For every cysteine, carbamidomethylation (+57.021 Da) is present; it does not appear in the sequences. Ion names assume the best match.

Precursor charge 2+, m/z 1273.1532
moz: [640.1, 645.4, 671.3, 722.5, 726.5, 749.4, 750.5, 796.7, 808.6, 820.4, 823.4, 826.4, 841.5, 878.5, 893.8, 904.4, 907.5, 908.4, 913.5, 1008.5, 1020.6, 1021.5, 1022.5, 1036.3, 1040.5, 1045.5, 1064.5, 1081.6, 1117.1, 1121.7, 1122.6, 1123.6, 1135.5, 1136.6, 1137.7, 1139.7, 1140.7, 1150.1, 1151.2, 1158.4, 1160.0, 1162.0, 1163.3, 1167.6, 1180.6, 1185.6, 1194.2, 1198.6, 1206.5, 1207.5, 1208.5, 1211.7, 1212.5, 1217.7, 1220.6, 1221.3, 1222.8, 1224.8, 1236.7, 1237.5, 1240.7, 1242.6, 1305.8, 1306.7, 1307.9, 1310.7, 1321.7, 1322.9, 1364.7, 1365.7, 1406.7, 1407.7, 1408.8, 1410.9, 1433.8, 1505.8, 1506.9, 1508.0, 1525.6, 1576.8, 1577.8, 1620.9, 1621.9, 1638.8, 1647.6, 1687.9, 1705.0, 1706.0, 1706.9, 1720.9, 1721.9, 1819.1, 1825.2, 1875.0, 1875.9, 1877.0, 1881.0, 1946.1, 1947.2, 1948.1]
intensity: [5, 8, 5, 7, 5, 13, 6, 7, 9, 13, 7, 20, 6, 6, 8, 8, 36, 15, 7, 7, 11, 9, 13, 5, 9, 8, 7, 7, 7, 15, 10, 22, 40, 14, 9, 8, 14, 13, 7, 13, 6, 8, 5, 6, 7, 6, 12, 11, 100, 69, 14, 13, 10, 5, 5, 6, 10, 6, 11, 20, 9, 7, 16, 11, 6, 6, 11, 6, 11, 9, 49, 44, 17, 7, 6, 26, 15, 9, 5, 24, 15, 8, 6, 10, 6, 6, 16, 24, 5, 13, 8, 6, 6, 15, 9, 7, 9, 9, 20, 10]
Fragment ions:
- y6, 749.4
- y7, 820.4
- y8, 907.5
- y9, 1020.6
- y10, 1135.5
- y11, 1206.5
- y12, 1305.8
- y13, 1406.7
- y14, 1505.8
- y15, 1576.8
- y16, 1705.0
- y18, 1875.0
- y19, 1946.1
- b8, 671.3
- b10, 841.5
- b12, 1040.5
- b13, 1139.7
- b14, 1240.7
- b16, 1410.9
- b18, 1638.8
- y16-NH3, 1687.9
- b10-H2O, 823.4
- b12-H2O, 1022.5
- b13-H2O, 1121.7
- b14-H2O, 1222.8
- b15-H2O, 1321.7
- b18-H2O, 1620.9
- b21-NH3, 1881.0
- y6 M+1, 750.5
- y8 M+1, 908.4
- y10 M+1, 1136.6
- y11 M+1, 1207.5
- y12 M+1, 1306.7
- y13 M+1, 1407.7
- y14 M+1, 1506.9
- y15 M+1, 1577.8
- y18 M+1, 1875.9
Suggested sequence: DLGGASVAGIQAVTVADLSATTDWAR
Confidence: 0.90
Precursor error: +3.9 ppm | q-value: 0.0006

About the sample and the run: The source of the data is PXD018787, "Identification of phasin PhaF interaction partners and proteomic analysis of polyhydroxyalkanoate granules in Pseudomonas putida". organism=Pseudomonas putida KT2440. Proteins were proteolysed with trypsin. Acquisition details: instrument LTQ Orbitrap Velos, fragmentation CID. Fragment m/z values are accurate only to about 0.5.